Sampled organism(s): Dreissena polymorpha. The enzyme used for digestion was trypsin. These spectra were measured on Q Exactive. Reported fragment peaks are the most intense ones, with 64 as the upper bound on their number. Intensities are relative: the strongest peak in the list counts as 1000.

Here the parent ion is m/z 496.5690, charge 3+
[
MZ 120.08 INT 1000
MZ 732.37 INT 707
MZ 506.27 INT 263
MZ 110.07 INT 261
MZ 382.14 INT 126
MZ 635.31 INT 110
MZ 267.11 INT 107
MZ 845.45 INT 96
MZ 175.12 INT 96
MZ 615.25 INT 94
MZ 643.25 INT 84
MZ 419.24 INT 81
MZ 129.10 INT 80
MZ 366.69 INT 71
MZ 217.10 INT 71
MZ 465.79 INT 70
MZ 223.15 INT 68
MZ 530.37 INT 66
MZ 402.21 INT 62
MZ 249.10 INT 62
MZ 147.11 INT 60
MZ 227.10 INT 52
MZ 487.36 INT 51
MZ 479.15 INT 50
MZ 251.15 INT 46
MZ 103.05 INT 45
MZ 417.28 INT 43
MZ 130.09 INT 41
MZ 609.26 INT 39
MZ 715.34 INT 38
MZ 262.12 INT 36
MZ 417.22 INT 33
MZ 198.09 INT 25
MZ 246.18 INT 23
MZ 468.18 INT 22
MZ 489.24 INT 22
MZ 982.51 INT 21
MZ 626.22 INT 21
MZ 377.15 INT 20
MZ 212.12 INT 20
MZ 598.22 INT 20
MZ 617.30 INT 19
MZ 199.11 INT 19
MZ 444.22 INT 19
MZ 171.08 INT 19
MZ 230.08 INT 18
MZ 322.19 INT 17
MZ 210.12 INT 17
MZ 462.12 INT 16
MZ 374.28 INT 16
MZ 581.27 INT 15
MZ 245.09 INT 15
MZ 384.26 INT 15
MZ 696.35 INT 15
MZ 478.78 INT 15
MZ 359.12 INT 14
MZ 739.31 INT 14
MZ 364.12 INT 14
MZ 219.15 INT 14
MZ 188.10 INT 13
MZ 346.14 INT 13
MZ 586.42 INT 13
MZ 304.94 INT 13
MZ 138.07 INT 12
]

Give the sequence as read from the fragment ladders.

Precursor at m/z 496.5690 and 3+, hence neutral mass 1486.685 Da.

y ions in order from the C-terminus, measured from water plus a proton (19.018):
y1 175.12: +156.10 = R
y2 322.19: +147.07 = F
y3 419.24: +97.05 = P
y4 506.27: +87.03 = S
y5 635.31: +129.04 = E
y6 732.37: +97.06 = P
y7 845.45: +113.08 = L/I
y8 982.51: +137.06 = H
Last y -> MH+ (whole peptide): 505.18 = an unresolved gap

In the b series, reading runs from the N-terminus and begins at a proton (1.007):
b2 262.12: +261.11 = possibly F + N
b3 377.15: +115.03 = D
b5 643.25: +266.10 = possibly E + H

Joining the ladders at b 377.15 and y 982.51: 129.04 = E

These singly charged ions give only part of the sequence: (261.11 Da)DEHLPESPFR. L stands for leucine or isoleucine, which have the same mass.

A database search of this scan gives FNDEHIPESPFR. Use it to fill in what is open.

FN accounts for the 261.11 gap (calc. 261.111).
Peptide mass: 1486.684 Da (calculated).

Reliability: very strong
Peak annotations:
- y1, 175.12
- y2, 322.19
- y3, 419.24
- y3^2, 210.12
- y4, 506.27
- y5, 635.31
- y6, 732.37
- y6^2, 366.69
- y7, 845.45
- y8, 982.51
- b2, 262.12
- b3, 377.15
- b5, 643.25
- y3-NH3, 402.21
- y4-NH3, 489.24
- y5-H2O, 617.30
- y6-NH3, 715.34
- b2-NH3, 245.09
- b5-NH3, 626.22
- b6-NH3, 739.31
- a5, 615.25
- internal PE-CO, 199.11
- internal HI-CO, 223.15
- internal PE, 227.10
- internal ND, 230.08
- internal EH-H2O, 249.10
- internal HI, 251.15
- internal EH, 267.11
- internal DEH-H2O, 364.12
- internal DEH, 382.14
- immonium H, 110.07
- immonium F, 120.08